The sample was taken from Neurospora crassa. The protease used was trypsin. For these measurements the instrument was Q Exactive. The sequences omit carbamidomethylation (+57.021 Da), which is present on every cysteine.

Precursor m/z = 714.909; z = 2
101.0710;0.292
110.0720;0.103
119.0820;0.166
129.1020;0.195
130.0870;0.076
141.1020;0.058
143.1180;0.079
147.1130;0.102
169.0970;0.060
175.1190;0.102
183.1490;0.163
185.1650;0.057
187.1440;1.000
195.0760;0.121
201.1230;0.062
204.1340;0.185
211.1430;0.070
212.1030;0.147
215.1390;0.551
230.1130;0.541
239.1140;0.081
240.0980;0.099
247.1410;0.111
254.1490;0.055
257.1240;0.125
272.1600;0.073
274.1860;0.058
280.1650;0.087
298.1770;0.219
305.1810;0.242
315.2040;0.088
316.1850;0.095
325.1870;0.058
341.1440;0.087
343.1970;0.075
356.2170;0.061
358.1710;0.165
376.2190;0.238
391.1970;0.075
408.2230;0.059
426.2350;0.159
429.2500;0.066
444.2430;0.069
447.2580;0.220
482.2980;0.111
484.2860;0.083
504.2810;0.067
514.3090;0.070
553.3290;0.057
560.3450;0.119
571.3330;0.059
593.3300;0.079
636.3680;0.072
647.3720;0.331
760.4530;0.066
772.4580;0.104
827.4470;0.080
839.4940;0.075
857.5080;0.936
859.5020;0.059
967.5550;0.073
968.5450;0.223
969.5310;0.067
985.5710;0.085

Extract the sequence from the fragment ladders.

For the precursor at m/z 714.909 in charge state 2+, the neutral mass is 1427.803 Da.

y series, read from the C-terminus, beginning at water plus a proton (19.018):
y1 147.1130: +128.0952 = K
y2 204.1340: +57.0210 = G
y3 305.1810: +101.0470 = T
y4 376.2190: +71.0380 = A
y5 447.2580: +71.0390 = A
y6 560.3450: +113.0870 = L/I
y7 647.3720: +87.0270 = S
y8 760.4530: +113.0810 = L/I
y9 857.5080: +97.0550 = P
y10 985.5710: +128.0630 = Q
Remainder from the last y ion to MH+: 443.24 = a stretch of undetermined residues

b ions in order from the N-terminus, measured from a proton (1.007):
b2 215.1390: +214.1317 = a gap, perhaps L/I + T
b3 316.1850: +101.0460 = T
b4 444.2430: +128.0580 = Q

Result: {214.1317}TQQPLSLAATGK, incomplete where a mass is shown. Leu and Ile weigh the same, so both are written L.

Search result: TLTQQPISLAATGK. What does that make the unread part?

Gap 214.1317 -> TL (214.132)
Calculated mass 1427.798 Da; observed 1427.803 Da.

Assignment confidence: firm, 99%
Annotation:
147.1130,y1 +K
204.1340,y2 +G
305.1810,y3 +T
376.2190,y4 +A
447.2580,y5 +A
560.3450,y6 +L
647.3720,y7 +S
760.4530,y8 +I
857.5080,y9 +P
429.2500,y9++
985.5710,y10 +Q
215.1390,b2 +TL
316.1850,b3 +T
444.2430,b4 +Q
129.1020,y1-H2O
130.0870,y1-NH3
839.4940,y9-H2O
967.5550,y10-H2O
968.5450,y10-NH3
484.2860,y10-H2O++
298.1770,b3-H2O
426.2350,b4-H2O
187.1440,a2
183.1490,int. PI-CO
201.1230,int. IS
211.1430,int. PI
212.1030,int. TQ-H2O
230.1130,int. TQ
254.1490,int. SLA-H2O
257.1240,int. QQ
272.1600,int. SLA
325.1870,int. LTQ-H2O
343.1970,int. LTQ
358.1710,int. TQQ
482.2980,int. PISLA
101.0710,immonium Q